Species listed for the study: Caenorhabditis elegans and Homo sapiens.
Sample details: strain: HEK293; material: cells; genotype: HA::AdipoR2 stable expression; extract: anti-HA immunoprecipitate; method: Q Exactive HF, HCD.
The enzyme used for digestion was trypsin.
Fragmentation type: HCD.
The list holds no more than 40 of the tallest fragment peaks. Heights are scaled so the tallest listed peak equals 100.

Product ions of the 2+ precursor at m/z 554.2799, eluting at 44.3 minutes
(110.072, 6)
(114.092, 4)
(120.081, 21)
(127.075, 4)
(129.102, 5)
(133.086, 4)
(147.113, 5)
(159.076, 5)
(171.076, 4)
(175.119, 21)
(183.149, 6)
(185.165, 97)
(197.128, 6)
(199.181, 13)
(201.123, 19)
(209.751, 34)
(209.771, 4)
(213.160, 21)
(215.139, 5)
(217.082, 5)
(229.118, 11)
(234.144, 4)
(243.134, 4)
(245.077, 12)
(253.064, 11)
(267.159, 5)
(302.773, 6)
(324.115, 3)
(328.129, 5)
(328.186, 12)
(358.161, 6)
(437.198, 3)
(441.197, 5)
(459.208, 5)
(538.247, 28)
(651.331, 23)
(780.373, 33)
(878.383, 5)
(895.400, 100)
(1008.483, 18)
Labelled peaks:
y1	175.12
a2	185.17
internal LT-H2O	197.13
internal LD-CO	201.12
b2	213.16
internal LT	215.14
internal DE-CO	217.08
internal LD	229.12
internal EL	243.13
internal DE	245.08
y2	324.12
b3	328.19
internal LDE	358.16
y3	437.20
internal DELT	459.21
y4	538.25
y5	651.33
y6	780.37
y7	895.40
y8	1008.48
Best match: VLDELTLC(+45.99)R - 0.65 or VLDEITLC(+45.99)R - 0.35
The sequence fits with Ile and with Leu.